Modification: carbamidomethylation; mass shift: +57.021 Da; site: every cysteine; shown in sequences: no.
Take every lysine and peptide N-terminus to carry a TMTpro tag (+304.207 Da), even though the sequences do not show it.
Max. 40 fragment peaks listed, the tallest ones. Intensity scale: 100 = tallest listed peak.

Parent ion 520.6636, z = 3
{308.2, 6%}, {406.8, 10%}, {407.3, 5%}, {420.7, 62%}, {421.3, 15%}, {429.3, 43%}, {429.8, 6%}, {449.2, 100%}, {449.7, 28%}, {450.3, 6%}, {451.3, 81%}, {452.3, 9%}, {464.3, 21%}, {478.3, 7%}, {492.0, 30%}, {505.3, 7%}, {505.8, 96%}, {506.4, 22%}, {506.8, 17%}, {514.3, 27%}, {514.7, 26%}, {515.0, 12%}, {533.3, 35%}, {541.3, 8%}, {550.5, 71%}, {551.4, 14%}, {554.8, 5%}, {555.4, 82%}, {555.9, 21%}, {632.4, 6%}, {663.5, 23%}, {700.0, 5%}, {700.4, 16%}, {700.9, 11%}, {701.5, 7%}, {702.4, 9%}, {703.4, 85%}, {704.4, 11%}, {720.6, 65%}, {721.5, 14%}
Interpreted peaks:
451.3,y1
550.5,y2
663.5,y3
720.6,y4
429.3,y5^2
514.3,y7^2
533.3,b2
632.4,b3
703.4,b4
420.7,b5^2
449.2,b6^2
505.8,b7^2
555.4,b8^2
452.3,y1 M+1
551.4,y2 M+1
704.4,b4 M+1
721.5,y4 M+1
Peptide matches:
1. IDVAHGLVK	0.99
PTMs: only the fixed ones
Monoisotopic mass: 1558.9692 Da
Cleavages seen: 7 of 8
Protein: Alpha-glucosidase (KY5_2226, A0A291Q728)
Position in protein: 216-224
Organism: Streptomyces formicae

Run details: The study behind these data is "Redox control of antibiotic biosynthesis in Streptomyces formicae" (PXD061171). Origin (species): Streptomyces formicae. Sample conditions: material: whole-cell biomass; medium: SFM agar; time: 5 days growth. The proteins were cleaved with trypsin. Mass spectrometer: Orbitrap Eclipse. Fragmentation method: CID. Fragments were measured at unit resolution, so match them within 0.5 m/z.